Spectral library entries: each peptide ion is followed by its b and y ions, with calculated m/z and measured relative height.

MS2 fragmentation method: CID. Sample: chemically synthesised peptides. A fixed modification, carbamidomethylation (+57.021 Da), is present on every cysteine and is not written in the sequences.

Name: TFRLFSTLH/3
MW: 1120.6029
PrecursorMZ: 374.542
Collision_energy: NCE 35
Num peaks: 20
156.077 14 y1
185.608 2 y3^2
203.116 2 b3^2
229.124 7 y4^2
249.123 8 b2
259.658 5 b4^2
269.161 5 y2
302.658 7 y5^2
333.192 21 b5^2
359.200 4 y6^2
405.224 5 b3
427.232 4 b7^2
437.251 100 y7^2
457.241 61 y4
483.774 5 b8^2
510.785 66 y8^2
518.309 8 b4
604.309 6 y5
665.377 5 b5
853.457 1 b7

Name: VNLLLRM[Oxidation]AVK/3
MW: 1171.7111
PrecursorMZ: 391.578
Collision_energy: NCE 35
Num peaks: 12
147.113 1 y1
214.119 21 b2
310.681 6 y5^2
327.203 6 b3
355.240 2 b6^2
367.223 46 y6^2
423.765 33 y7^2
440.287 1 b4
464.254 3 y4
480.307 100 y8^2
513.810 1 b9^2
537.329 68 y9^2

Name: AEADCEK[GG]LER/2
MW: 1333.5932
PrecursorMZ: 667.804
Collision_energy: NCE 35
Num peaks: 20
201.087 6 b2
272.124 5 b3
304.162 16 y2
387.151 6 b4
417.246 29 y3
474.732 14 y6^2
532.245 28 y7^2
547.182 5 b5
567.764 100 y8^2
580.748 1 b9^2
632.285 9 y9^2
659.383 45 y4
676.224 3 b6
788.426 18 y5
918.362 12 b7
948.457 28 y6
1031.446 14 b8
1063.484 21 y7
1134.521 14 y8
1160.489 15 b9

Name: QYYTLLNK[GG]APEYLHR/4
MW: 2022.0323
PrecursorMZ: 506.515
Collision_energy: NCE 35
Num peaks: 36
175.119 3 y1
213.135 3 y3^2
272.145 2 y6^3
292.129 1 b2
294.666 14 y4^2
295.824 1 y7^3
312.178 14 y2
376.537 10 y8^3
407.714 50 y6^2
414.551 41 y9^3
425.262 10 y3
443.233 36 y7^2
452.246 69 y10^3
455.193 3 b3
489.940 37 y11^3
523.623 37 y12^3
556.240 2 b4
564.301 21 y8^2
577.977 45 y13^3
588.325 13 y4
605.317 2 b9^2
616.981 2 b14^3
621.323 53 y9^2
632.332 3 y14^3
653.843 6 b10^2
669.324 100 b5
677.865 24 y10^2
717.368 2 y5
718.364 2 b11^2
734.407 5 y11^2
782.408 2 b6
784.931 4 y12^2
799.896 1 b12^2
814.421 7 y6
885.458 2 y7
896.451 1 b7

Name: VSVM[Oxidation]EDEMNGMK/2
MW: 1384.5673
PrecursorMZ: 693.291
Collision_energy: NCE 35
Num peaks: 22
278.153 2 y2
286.176 1 b3
335.175 6 y3
433.212 8 b4
449.218 11 y4
550.706 27 y9^2
562.254 4 b5
580.258 11 y5
600.241 100 y10^2
643.757 23 y11^2
677.281 5 b6
709.301 11 y6
806.324 3 b7
824.328 29 y7
937.364 3 b8
953.370 41 y8
1051.407 5 b9
1100.406 43 y9
1108.429 3 b10
1199.474 7 y10
1239.469 5 b11
1286.506 4 y11

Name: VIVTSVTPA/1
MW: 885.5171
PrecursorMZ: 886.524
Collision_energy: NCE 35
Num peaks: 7
413.276 3 b4
500.308 11 b5
575.304 8 y6
599.376 38 b6
674.372 3 y7
700.424 100 b7
797.477 5 b8

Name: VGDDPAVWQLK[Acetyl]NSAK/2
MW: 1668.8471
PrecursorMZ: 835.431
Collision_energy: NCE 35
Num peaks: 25
272.124 1 b3
305.182 2 y3
387.151 11 b4
419.225 9 y4
484.204 1 b5
555.241 11 b6
589.330 15 y5
626.322 3 b11^2
642.359 39 y11^2
654.309 45 b7
699.872 5 y12^2
702.414 17 y6
785.897 2 y14^2
840.389 1 b8
968.447 8 b9
1016.552 100 y8
1081.531 9 b10
1115.621 19 y9
1186.658 5 y10
1251.637 9 b11
1283.711 31 y11
1365.680 4 b12
1398.738 1 y12
1452.712 2 b13
1523.749 3 b14

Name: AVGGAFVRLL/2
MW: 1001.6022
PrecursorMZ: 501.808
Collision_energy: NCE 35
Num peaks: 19
171.113 13 b2
228.134 3 b3
245.186 13 y2
285.156 3 b4
356.193 23 b5
359.734 3 y6^2
379.719 10 b8^2
388.245 6 y7^2
401.287 29 y3
416.756 26 y8^2
436.261 34 b9^2
466.290 21 y9^2
602.330 15 b7
647.424 73 y5
718.461 15 y6
758.431 15 b8
775.482 10 y7
832.504 100 y8
871.515 11 b9

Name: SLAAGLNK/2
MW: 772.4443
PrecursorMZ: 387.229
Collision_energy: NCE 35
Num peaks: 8
201.123 32 b2
272.160 9 b3
287.171 1 y6^2
343.198 7 b4
374.240 1 y3
431.261 11 y4
502.298 17 y5
573.336 100 y6